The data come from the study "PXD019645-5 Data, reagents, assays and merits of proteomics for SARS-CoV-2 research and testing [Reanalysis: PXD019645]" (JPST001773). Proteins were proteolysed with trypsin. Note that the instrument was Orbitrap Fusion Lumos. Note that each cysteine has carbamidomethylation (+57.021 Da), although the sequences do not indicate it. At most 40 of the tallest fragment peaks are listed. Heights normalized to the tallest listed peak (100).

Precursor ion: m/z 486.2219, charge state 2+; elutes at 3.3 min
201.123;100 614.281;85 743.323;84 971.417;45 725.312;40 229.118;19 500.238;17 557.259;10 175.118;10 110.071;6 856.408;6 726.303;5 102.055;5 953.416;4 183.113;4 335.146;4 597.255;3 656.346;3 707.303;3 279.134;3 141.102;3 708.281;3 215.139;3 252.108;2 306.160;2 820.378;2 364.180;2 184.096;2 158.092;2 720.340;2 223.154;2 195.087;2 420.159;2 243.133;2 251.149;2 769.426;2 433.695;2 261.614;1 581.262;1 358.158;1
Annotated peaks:
175.118: y1 +R
306.160: y2 +M
500.238: y4 +HG
557.259: y5 +G
279.134: y5^2
614.281: y6 +G
743.323: y7 +E
856.408: y8 +L
229.118: b2 +DL
358.158: b3 +E
158.092: y1-NH3
597.255: y6-NH3
725.312: y7-H2O
726.303: y7-NH3
201.123: a2
195.087: internal-GH
215.139: internal-LE-CO
243.133: internal-LE
252.108: internal-GGH
102.055: imm E
110.071: imm H
Suggested sequence: DLEGGHGMR, confident
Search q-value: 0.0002 | Neutral mass: 970.429 Da